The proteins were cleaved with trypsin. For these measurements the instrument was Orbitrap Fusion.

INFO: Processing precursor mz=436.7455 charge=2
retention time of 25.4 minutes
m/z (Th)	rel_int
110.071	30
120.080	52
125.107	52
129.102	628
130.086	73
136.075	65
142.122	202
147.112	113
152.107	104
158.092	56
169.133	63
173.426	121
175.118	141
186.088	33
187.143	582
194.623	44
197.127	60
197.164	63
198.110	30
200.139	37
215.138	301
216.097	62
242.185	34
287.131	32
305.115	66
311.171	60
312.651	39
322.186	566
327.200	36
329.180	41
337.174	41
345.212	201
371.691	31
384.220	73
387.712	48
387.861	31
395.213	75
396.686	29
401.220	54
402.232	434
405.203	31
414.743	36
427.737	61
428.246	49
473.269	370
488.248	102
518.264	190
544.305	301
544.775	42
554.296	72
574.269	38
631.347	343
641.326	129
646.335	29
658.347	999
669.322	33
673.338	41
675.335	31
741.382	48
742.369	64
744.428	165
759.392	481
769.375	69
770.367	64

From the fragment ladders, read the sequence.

With m/z 436.7455 and charge 2+, the precursor has a neutral mass of 871.476 Da.

The y-ion series, read from the C-terminus, with a start of 19.018 (water plus a proton):
y1 147.112: +128.094 = K
y3 345.212: +198.100 = a gap (could be P + T, in either order)
y4 402.232: +57.020 = G
y5 473.269: +71.037 = A
y6 544.305: +71.036 = A
y7 658.347: +114.042 = N
y8 759.392: +101.045 = T
Remaining mass between the last y ion and MH+: 113.09 = L/I

We read the b series from the N-terminus, starting from a proton (1.007):
b2 215.138: +214.131 = a gap (could be L/I + T, in either order)
b3 329.180: +114.042 = N

From these steps alone: LTNAAG(198.100 Da)K. Leu and Ile weigh the same, so both are written L.

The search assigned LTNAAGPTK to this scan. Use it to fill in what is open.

The gap of 198.100 is PT, calculated 198.100.
Peptide mass: 871.476 Da (calculated).

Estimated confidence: 99%
Peak annotations: 129.102 y(1)-H2O, 130.086 y(1)-NH3, 147.112 y(1), 158.092 internal NA-CO, 186.088 internal NA, 187.143 a(2), 197.127 b(2)-H2O, 215.138 b(2), 216.097 internal TN, 287.131 internal TNA, 311.171 b(3)-H2O, 327.200 y(3)-H2O, 329.180 b(3), 345.212 y(3), 371.691 y(8)-NH3++, 384.220 y(4)-H2O, 402.232 y(4), 427.737 p-H2O++, 473.269 y(5), 544.305 y(6), 641.326 y(7)-NH3, 658.347 y(7), 741.382 y(8)-H2O, 742.369 y(8)-NH3, 759.392 y(8)